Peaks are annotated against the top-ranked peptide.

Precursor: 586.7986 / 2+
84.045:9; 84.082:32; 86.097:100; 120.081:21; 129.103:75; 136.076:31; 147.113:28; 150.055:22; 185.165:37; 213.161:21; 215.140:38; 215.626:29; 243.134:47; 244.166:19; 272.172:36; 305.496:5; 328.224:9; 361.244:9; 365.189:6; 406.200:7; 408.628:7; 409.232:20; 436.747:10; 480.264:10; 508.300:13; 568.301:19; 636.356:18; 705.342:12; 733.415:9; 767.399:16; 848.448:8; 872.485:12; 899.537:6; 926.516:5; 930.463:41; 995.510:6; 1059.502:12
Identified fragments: 272.17 = y2 +PR; 409.23 = y3 +H; 508.30 = y4 +V; 636.36 = y5 +Q; 767.40 = y6 +M; 930.46 = y7 +Y; 1059.50 = y8 +E; 243.13 = b2 +IE; 406.20 = b3 +Y; 215.14 = a2; 84.05 = Imm-E-18; 86.10 = Imm-L/I; 136.08 = Imm-Y
Leading candidate: IEYMQVHPR
P(correct): 99%
Next best: none
Elemental formula: C52H81N15O14S; Precursor mass error: +1.6 ppm; Backbone bonds with an ion: 7 of 8; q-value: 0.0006; Source protein: Inner membrane complex protein (PF3D7_1345600, A0A5K1K8Y1)

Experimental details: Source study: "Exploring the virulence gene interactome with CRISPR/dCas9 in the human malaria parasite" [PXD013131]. Species of origin: Plasmodium falciparum 3D7. Recorded for this sample: strain: 3D7. Enzymatic digestion was performed using trypsin. The mass spectrometer used was Q Exactive HF-X, with HCD as the fragmentation method.